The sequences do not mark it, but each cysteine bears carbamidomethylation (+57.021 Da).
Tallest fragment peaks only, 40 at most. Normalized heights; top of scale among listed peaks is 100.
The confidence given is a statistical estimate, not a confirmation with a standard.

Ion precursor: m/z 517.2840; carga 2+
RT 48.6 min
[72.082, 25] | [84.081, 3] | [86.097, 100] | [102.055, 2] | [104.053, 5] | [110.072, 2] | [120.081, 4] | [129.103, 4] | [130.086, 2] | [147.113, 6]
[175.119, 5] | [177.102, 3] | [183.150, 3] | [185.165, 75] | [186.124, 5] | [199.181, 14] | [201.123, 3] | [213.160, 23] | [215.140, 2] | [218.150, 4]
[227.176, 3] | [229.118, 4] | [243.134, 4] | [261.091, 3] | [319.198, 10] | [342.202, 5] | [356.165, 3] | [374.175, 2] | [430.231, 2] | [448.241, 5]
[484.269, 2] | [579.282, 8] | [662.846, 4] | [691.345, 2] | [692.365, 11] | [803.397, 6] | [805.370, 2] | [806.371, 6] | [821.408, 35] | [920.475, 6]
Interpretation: LVELMETAK
Conf.: 0.99
Other candidates: -
Calculated monoisotopic mass: 1032.5525 Da
Error: +0.9 ppm
Explained intensity: 87%
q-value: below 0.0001
Residues whose order the peaks leave open: none
Fragment assignments:
[72.082, 25] [immonium V] | [84.081, 3] [immonium K-NH3] | [86.097, 100] [immonium L/I] | [102.055, 2] [immonium E] | [104.053, 5] [immonium M] | [110.072, 2] [unknown] | [120.081, 4] [unknown] | [129.103, 4] [y1-H2O] | [130.086, 2] [y1-NH3] | [147.113, 6] [y1]
[175.119, 5] [unknown] | [177.102, 3] [unknown] | [183.150, 3] [unknown] | [185.165, 75] [a2] | [186.124, 5] [unknown] | [199.181, 14] [unknown] | [201.123, 3] [y2-NH3] | [213.160, 23] [b2] | [215.140, 2] [internal-EL-CO] | [218.150, 4] [y2]
[227.176, 3] [unknown] | [229.118, 4] [internal-VE] | [243.134, 4] [internal-EL] | [261.091, 3] [internal-ME] | [319.198, 10] [y3] | [342.202, 5] [b3] | [356.165, 3] [internal-ELM-H2O] | [374.175, 2] [internal-ELM] | [430.231, 2] [y4-H2O] | [448.241, 5] [y4]
[484.269, 2] [unknown] | [579.282, 8] [y5] | [662.846, 4] [unknown] | [691.345, 2] [unknown] | [692.365, 11] [y6] | [803.397, 6] [y7-H2O] | [805.370, 2] [unknown] | [806.371, 6] [unknown] | [821.408, 35] [y7] | [920.475, 6] [y8]

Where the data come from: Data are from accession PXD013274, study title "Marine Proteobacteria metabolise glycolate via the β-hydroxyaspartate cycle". Biological source: Paracoccus denitrificans PD1222. Conditions of this sample: strain: PD1222; material: cells; time: mid-exponential phase; extract: SDS lysate, tryptic peptides (SP3). Protein cleavage by trypsin. Analysis was carried out on Q Exactive.